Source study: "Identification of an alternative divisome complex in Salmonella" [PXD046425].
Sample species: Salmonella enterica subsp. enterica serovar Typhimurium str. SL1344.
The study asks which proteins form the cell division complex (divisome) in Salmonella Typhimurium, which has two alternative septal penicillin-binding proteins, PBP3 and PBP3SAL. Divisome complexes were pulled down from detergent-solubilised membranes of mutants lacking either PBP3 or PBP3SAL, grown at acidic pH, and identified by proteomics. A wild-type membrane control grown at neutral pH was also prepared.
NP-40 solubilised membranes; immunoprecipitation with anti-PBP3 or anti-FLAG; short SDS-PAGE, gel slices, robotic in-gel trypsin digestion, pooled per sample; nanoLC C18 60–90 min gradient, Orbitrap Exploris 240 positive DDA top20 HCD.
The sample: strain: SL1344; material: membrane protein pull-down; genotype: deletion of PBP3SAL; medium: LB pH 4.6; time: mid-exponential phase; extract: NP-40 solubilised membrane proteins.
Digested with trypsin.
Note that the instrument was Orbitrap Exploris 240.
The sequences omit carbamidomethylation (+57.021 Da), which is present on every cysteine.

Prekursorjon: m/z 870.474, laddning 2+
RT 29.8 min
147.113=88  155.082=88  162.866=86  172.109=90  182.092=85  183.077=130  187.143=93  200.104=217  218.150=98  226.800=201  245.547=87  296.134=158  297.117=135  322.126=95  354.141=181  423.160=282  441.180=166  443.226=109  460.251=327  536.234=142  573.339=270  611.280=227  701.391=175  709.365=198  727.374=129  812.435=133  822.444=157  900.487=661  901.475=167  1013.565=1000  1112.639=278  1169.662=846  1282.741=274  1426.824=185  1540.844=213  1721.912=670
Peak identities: y_1 (147.113) | y_2 (218.150) | y_4 (460.251) | y_5 (573.339) | y_6 (701.391) | y_8 (900.487) | y_9 (1013.565) | y_10 (1112.639) | y_11 (1169.662) | y_12 (1282.741) | y_15 (1540.844) | b_2 (200.104) | b_8 (727.374) | y_4-NH3 (443.226) | y_7-NH3 (812.435) | b_2-H2O (182.092) | b_2-NH3 (183.077) | b_3-H2O (296.134) | b_3-NH3 (297.117) | b_4-NH3 (354.141) | b_5-NH3 (441.180) | b_7-NH3 (611.280) | b_8-H2O (709.365) | b_9-H2O (822.444) | a_2 (172.109)
Candidate: QANGSLGVLAQQLQNAK
Confidence: very high
Calculated monoisotopic mass: 1738.9326 Da
Explained intensity: 75%
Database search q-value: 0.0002